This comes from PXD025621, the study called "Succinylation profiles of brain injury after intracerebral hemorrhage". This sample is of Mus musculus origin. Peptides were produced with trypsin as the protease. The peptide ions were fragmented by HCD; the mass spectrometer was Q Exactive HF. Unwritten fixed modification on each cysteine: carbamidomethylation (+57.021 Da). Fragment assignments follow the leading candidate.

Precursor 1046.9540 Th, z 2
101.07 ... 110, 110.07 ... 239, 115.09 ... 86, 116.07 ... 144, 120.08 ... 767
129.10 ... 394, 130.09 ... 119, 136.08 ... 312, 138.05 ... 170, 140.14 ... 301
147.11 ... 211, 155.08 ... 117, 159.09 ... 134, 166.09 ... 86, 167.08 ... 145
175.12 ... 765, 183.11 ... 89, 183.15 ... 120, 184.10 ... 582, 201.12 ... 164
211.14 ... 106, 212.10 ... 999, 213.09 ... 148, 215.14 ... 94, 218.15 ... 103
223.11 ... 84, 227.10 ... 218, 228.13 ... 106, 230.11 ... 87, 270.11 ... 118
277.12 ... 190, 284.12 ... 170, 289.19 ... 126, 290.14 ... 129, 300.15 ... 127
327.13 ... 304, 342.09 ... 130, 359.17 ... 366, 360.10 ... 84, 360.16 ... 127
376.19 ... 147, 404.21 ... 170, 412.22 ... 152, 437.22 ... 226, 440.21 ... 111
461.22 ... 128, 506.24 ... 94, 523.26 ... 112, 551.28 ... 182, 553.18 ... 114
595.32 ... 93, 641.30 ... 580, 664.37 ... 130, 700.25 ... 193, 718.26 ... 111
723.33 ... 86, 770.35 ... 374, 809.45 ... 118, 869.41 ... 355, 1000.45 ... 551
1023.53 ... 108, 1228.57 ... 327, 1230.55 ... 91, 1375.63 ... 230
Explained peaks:
| m/z | ion |
|---|---|
| 175.12 | y(1) +R |
| 290.14 | y(2) +D |
| 437.22 | y(3) +F |
| 641.30 | y(5) +GF |
| 770.35 | y(6) +E |
| 869.41 | y(7) +V |
| 1000.45 | y(8) +M |
| 1228.57 | y(9) +K(succ) |
| 1375.63 | y(10) +F |
| 360.10 | b(3) +EDD |
| 718.26 | b(6) +PNF |
| 342.09 | b(3)-H2O |
| 553.18 | b(5)-H2O |
| 700.25 | b(6)-H2O |
| 327.13 | internal DPN |
| 359.17 | internal PNF |
| 506.24 | internal PNFF |
| 523.26 | internal FFK(succ) |
| 120.08 | imm. F |
First choice: EDDPNFFK(succ)MVEGFFDR (99%)
Mods: succinylation on K8; Monoisotopic mass: 2091.8884 Da; Mass error: +2.4 ppm; Share of listed intensity explained: 43%; Protein match: Glutamate dehydrogenase 1, mitochondrial (Glud1, P26443)